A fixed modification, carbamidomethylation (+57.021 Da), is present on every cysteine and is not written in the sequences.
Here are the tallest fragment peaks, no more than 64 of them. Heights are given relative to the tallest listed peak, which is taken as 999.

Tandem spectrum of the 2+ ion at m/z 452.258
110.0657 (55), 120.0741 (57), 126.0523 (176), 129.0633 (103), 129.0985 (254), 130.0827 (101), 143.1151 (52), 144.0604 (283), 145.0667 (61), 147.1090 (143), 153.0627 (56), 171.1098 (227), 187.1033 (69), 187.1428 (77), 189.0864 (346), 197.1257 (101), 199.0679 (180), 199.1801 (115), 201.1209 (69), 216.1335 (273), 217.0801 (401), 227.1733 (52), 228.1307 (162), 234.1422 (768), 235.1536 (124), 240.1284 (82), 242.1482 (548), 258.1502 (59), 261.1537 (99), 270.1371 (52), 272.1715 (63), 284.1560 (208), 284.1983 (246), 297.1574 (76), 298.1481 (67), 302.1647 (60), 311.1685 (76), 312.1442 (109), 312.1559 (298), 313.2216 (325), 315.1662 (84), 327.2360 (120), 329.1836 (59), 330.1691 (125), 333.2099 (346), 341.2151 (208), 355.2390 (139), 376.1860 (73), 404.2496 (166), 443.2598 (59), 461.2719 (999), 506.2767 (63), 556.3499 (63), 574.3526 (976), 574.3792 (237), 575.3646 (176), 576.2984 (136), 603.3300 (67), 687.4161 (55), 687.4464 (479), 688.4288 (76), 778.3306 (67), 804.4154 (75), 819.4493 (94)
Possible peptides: {"DTIIGAVSK": "strong, 90%"}
PTMs: none; Calculated monoisotopic mass: 902.5073 Da; Bond coverage: 6 of 8; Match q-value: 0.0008; Precursor neutral mass: 902.501 Da; Order not shown by the fragments: D1-T2, S8-K9
What each peak is:
- 234.14: y2
- 333.21: y3
- 404.25: y4
- 461.27: y5
- 574.35: y6
- 687.45: y7
- 217.08: b2
- 330.17: b3
- 216.13: y2-H2O
- 556.35: y6-H2O
- 199.07: b2-H2O
- 312.16: b3-H2O
- 189.09: a2
- 443.26: precursor-H2O++
- 199.18: int. II-CO
- 227.17: int. II
- 242.15: int. IGA
- 284.20: int. IIG
- 315.17: int. GAVS
- 341.22: int. IGAV

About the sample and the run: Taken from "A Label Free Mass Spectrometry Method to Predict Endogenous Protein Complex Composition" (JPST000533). Sample: Arabidopsis thaliana. Protein correlation profiling of native soluble leaf extracts from Arabidopsis to predict the composition of endogenous protein complexes. RuBisCO-depleted cytosol-enriched extracts from two biological replicates were separated by size exclusion and ion exchange chromatography, and each fraction was analysed by label-free LC-MS/MS; elution profiles were clustered to predict complexes. Proteolytic enzyme: trypsin.